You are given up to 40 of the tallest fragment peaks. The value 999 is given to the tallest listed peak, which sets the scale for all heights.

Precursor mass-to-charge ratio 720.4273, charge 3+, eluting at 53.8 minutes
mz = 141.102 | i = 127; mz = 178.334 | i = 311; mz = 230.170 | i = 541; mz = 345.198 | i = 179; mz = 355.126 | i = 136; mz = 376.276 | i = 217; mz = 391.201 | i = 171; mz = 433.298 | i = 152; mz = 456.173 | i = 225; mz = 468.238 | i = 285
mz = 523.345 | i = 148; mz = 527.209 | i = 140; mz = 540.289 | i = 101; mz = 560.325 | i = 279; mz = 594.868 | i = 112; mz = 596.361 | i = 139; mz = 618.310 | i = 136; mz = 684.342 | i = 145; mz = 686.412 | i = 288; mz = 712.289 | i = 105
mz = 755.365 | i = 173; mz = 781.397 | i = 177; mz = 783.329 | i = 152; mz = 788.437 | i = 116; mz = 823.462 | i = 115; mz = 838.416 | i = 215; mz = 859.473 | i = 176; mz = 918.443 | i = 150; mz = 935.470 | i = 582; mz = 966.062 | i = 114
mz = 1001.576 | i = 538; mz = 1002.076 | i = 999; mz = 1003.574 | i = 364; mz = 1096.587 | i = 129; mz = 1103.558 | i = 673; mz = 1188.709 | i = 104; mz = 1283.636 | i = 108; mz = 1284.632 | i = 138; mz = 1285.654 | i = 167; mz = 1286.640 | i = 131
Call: K[TMT6plex]SDVEAIFSK[TMT6plex]YGK[TMT6plex] (good, 85%); else [TMT6plex]-KSDVEAIFSK[TMT6plex]YGK[TMT6plex] (speculative, 5%)
Mods: a TMT 6/10/11-plex tag on K1, a TMT 6/10/11-plex tag on K10 and a TMT 6/10/11-plex tag on K13
Precursor mass error: -0.3 ppm
Precursor neutral mass: 2158.260 Da
Residues whose order the peaks leave open: K1-D3, V4-E5, I7-K10
Peak annotations under the best match:
ion	m/z
cleaved tag	230.170
y1+	376.276
y2+	433.298
b3+	560.325
y3+	596.361
b5+	788.437
b6+	859.473

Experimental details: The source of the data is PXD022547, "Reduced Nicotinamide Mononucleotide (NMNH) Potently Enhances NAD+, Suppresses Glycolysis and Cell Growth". Species sampled: Homo sapiens. Conditions of this sample: material: cultured cells. Proteolytic enzyme: trypsin. Instrument = Orbitrap Fusion Lumos; fragmentation = HCD.